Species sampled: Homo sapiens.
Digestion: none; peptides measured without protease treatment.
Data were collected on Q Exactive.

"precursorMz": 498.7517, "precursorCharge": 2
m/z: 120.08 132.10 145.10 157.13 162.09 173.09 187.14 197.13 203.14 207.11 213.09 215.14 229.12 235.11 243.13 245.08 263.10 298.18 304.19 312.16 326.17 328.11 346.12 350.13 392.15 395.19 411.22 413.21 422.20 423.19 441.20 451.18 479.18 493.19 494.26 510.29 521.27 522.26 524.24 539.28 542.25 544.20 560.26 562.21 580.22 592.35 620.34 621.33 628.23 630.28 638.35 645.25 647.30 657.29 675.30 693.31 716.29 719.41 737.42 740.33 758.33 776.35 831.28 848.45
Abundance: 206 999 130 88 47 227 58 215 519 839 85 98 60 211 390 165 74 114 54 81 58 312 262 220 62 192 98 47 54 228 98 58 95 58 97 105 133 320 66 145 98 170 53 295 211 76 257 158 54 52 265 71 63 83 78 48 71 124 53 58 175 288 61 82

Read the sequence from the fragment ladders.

Precursor neutral mass is 995.489 Da (m/z 498.7517, charge state 2+).

y ladder, starting at 19.018 for water plus a proton, read from the C-terminus:
y1 132.10: +113.08 = L/I
y2 203.14: +71.04 = A
y3 304.19: +101.05 = T
From the last y ion up to MH+: 692.31 = a gap (residues unknown)

For the b series, read from the N-terminus and start from a proton (1.007):
b2 235.11: +234.10 = a gap that may be A + Y, or F + S, or H + P (this step gives no order)
b3 350.13: +115.02 = D
b4 479.18: +129.05 = E
b5 580.22: +101.04 = T
b6 693.31: +113.09 = L/I
How far from the last b ion to MH+ minus water? 285.18 = a gap (residues unknown)

That gives <234.10>DETLTAL; these steps do not settle the rest. L stands for leucine or isoleucine, which have the same mass.

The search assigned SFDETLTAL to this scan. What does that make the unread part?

- SF: calculated 234.100, observed 234.10
Total: 995.481 Da calculated, 995.489 Da from the precursor.

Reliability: 0.99
Peaks accounted for: y1 132.10; a2 207.11; y2 203.14; int(DET-H2O) 328.11; b5-H2O 562.21; b7-H2O 776.35; int(DET) 346.12; b3 350.13; b5 580.22; b2 235.11; imm(F) 120.08; b4 479.18; b6-H2O 675.30; int(FDE) 392.15; int(FDET) 493.19; a4 451.18; y3 304.19; b6 693.31